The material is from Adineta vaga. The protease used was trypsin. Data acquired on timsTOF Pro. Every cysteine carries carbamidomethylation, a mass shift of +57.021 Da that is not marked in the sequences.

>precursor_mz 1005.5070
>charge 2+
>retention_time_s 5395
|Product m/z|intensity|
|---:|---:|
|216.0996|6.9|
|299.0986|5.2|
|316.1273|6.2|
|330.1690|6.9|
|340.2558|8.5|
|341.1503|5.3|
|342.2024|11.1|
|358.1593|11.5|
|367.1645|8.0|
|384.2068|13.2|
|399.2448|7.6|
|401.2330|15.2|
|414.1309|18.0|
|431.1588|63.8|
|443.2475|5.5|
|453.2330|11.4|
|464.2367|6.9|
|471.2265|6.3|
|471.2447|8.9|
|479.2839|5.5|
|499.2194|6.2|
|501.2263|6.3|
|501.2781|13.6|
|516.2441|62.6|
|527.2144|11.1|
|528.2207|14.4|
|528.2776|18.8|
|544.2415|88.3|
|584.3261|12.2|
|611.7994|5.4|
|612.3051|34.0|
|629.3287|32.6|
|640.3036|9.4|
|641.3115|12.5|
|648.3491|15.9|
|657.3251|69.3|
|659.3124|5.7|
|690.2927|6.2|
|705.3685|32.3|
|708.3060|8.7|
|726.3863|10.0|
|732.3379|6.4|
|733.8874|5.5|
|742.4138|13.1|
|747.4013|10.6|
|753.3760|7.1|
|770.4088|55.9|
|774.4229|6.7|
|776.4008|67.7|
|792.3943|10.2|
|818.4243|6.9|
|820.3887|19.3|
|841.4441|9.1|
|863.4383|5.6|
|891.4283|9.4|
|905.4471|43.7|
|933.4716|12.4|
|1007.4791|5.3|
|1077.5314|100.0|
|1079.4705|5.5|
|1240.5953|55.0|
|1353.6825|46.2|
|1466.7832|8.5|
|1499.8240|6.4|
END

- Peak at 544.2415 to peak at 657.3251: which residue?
  With a residue mass of 113.0841, leucine or isoleucine (L/I) matches the gap of 113.0836.

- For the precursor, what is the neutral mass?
  2008.999 Da, calculated as (m/z − 1.00728) × 2.

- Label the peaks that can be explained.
  501.2781 y4 | 648.3491 y5 +F | 705.3685 y6 +G | 776.4008 y7 +A | 905.4471 y8 +E | 453.2330 y8^2 | 1077.5314 y10 +AT | 1240.5953 y11 +Y | 1353.6825 y12 +L | 733.8874 y13^2 +I | 316.1273 b2 +WE | 431.1588 b3 +D | 544.2415 b4 +L | 657.3251 b5 +I | 770.4088 b6 +L | 933.4716 b7 +Y | 611.7994 y11-H2O^2 | 516.2441 a4 | 629.3287 a5 | 742.4138 a6 | 342.2024 internal-DLI | 358.1593 internal-EDL | 471.2447 internal-EDLI

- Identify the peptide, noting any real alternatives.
  WEDLILYATEAGFTQPR
Estimated probability: 99%
Could also be: none in contention

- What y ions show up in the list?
  y4, y5, y6, y7, y8, y10, y11, y12 and y13.